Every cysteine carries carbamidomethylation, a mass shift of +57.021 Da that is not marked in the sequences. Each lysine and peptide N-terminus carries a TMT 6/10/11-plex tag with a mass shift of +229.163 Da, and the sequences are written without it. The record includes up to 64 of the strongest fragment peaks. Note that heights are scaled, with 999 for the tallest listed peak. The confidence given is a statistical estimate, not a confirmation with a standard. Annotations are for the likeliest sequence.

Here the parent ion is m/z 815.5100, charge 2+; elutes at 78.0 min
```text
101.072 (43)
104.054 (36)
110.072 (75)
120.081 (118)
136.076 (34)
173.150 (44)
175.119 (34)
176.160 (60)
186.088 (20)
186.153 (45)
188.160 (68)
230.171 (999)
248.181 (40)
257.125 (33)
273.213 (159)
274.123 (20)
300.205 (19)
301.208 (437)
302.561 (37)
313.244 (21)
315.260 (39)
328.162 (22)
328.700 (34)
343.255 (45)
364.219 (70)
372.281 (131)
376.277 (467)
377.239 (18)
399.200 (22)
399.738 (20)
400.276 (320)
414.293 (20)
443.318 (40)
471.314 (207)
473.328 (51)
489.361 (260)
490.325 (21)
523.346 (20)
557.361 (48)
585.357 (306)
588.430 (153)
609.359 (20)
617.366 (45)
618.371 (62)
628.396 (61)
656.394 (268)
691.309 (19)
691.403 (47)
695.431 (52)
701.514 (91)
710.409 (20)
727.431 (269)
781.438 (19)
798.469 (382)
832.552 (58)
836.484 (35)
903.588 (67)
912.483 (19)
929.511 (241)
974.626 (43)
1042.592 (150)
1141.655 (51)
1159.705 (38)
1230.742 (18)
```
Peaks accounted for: [(376.28, "y1+ +K"), (489.36, "y2+ +L"), (588.43, "y3+ +V"), (701.51, "y4+ +L"), (832.55, "y5+ +M"), (903.59, "y6+ +A"), (974.63, "y7+ +A"), (1159.71, "y9+ +NA"), (1230.74, "y10+ +A"), (301.21, "b1+ +A"), (400.28, "b2+ +V"), (471.31, "b3+ +A"), (585.36, "b4+ +N"), (656.39, "b5+ +A"), (727.43, "b6+ +A"), (798.47, "b7+ +A"), (929.51, "b8+ +M"), (1042.59, "b9+ +L"), (1141.66, "b10+ +V"), (710.41, "b6-NH3+"), (781.44, "b7-NH3+"), (912.48, "b8-NH3+"), (273.21, "a1+"), (372.28, "a2+"), (443.32, "a3+"), (557.36, "a4+"), (628.40, "a5+"), (186.09, "AN internal"), (257.13, "ANA internal"), (274.12, "AAM internal"), (328.16, "ANAA internal"), (104.05, "immonium M"), (230.17, "tag ion")]
Assignment: AVANAAAMLVLK - 99%
Modifications: only the fixed ones
Precursor error: +0.1 ppm
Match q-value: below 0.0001
Species: Mus musculus

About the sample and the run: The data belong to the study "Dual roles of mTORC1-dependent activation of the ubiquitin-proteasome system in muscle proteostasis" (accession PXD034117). Species sampled: Mus musculus. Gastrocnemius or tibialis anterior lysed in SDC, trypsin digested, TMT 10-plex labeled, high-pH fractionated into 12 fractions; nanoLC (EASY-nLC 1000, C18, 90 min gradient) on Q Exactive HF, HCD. Sample conditions: material: skeletal muscle. The digesting enzyme was trypsin. Acquisition instrument: Q Exactive HF.